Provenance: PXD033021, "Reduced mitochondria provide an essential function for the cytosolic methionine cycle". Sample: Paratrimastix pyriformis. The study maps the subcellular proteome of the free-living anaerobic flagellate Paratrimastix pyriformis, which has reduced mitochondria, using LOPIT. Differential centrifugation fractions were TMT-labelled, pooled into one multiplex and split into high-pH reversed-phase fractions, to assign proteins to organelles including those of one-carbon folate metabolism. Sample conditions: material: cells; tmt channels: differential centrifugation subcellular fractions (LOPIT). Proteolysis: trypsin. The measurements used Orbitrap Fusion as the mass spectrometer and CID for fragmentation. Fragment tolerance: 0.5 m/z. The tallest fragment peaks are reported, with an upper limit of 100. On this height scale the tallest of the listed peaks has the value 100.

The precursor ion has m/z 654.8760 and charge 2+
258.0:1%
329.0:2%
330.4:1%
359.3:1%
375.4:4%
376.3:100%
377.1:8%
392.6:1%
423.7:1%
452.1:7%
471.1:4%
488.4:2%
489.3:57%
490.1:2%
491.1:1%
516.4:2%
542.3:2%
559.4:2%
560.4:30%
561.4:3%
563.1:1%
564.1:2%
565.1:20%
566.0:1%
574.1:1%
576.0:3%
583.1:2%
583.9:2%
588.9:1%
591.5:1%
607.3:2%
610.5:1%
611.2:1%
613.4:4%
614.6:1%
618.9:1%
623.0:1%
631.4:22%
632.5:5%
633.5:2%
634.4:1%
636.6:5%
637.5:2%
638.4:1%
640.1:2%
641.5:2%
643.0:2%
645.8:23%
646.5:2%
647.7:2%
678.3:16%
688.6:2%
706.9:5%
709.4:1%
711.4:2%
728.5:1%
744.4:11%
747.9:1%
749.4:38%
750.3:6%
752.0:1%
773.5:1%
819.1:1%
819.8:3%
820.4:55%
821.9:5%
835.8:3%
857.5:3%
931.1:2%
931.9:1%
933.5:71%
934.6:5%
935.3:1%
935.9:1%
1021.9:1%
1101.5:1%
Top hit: (ac)-M(ox)DFLLAALK(tmt)
How sure: 0.99
Molecular formula: C58[13C]4H102N11[15N]O16S
Precursor error: +1.0 ppm
Share of listed intensity explained: 82%
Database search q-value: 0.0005
From protein: Exosome complex component RRP45B (PAPYR_1897, A0ABQ8URL1)
Assignments: 376.3 y(1), 377.1 y(1) isotope, 452.1 b(3), 489.3 y(2), 560.4 y(3), 561.4 y(3) isotope, 565.1 b(4), 566.0 b(4) isotope, 613.4 y(4)-H2O, 631.4 y(4), 632.5 y(4) isotope, 645.8 precursor-H2O++, 678.3 b(5), 744.4 y(5), 749.4 b(6), 750.3 b(6) isotope, 820.4 b(7), 857.5 y(6), 933.5 b(8), 934.6 b(8) isotope